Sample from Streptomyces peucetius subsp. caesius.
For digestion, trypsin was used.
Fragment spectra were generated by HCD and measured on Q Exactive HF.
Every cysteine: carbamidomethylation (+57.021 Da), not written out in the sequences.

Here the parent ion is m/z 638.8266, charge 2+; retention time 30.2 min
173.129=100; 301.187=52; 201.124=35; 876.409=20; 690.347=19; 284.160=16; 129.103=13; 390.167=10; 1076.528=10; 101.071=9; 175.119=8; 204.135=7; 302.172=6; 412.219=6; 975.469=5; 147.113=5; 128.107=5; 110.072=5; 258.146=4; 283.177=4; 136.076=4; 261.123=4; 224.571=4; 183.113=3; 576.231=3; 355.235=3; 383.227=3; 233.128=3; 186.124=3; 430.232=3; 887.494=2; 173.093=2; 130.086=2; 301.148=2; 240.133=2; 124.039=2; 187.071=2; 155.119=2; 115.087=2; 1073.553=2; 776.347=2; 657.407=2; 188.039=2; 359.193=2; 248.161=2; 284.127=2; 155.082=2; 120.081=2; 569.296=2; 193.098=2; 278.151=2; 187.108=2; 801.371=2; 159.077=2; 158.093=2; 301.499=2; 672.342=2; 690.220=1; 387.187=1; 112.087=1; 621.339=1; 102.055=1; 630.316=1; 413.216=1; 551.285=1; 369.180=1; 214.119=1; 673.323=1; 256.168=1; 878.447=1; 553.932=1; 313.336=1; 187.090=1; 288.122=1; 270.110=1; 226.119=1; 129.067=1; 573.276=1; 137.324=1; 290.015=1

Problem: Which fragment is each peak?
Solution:
imm E	102.055
y1-H2O	129.103
y1-NH3	130.086
imm Y	136.076
y1	147.113
internal-PG	155.082
internal-GE-CO	159.077
a2	173.129
b2-H2O	183.113
y2-H2O	186.124
internal-GE	187.071
y2-NH3	187.108
b2	201.124
y2	204.135
internal-PY-CO	233.128
internal-TVG-H2O	240.133
internal-TVG	258.146
internal-PY	261.123
y3-H2O	283.177
internal-GEP	284.127
b3-H2O	284.160
y3	301.187
b3	302.172
b4-H2O	383.227
internal-TVGE	387.187
internal-EPY	390.167
y4-H2O	412.219
y4	430.232
b6-H2O	569.296
p-NH3^2+	630.316
y6-H2O	672.342
y6-NH3	673.323
y6	690.347
y8	876.409
y10	1076.528

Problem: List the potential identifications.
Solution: TVTVGEPYEPGK
Reliability: 0.99